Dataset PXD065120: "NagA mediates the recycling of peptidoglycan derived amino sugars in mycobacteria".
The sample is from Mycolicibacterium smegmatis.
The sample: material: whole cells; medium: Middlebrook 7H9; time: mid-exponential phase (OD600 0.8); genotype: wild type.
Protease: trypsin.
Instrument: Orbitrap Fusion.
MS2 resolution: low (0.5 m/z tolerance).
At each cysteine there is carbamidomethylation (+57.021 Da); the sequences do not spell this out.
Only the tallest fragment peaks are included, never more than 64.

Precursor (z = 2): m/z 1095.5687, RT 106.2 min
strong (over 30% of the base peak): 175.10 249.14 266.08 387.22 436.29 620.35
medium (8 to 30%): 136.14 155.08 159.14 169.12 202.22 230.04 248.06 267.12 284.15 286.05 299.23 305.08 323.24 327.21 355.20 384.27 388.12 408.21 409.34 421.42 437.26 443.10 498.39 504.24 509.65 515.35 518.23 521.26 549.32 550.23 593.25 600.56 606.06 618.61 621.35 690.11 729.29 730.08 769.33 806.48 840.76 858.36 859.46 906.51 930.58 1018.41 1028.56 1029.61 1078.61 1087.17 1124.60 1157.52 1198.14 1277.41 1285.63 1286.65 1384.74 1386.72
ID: HQGLLAWVQEVAELTQPDR
Assignment confidence: firm, 99%
Other possibilities: n/a
Chemical formula: C97H152N28O30
Theoretical neutral mass: 2189.1229 Da
Bonds covered: 14 of 18
Protein: Phosphoenolpyruvate carboxykinase [GTP] (pckG, A0QP32)
Position in protein: 16-34
Protein's organism: Mycolicibacterium smegmatis
Order taken from the database: H1-Q2, V11-A12, L14-T15, P17-D18
Assigned peaks: y1 175.10; y3 387.22; y4 515.35; y6 729.29; y7 858.36; y9 1028.56; y10 1157.52; y11 1285.63; y12 1384.74; b2 266.08; b3 323.24; b4 436.29; b5 549.32; b6 620.35; b7 806.48; b2-H2O 248.06; b2-NH3 249.14; b3-H2O 305.08; a4 408.21; a5 521.26; imm W 159.14; b4 13C 437.26; b5 13C 550.23; b6 13C 621.35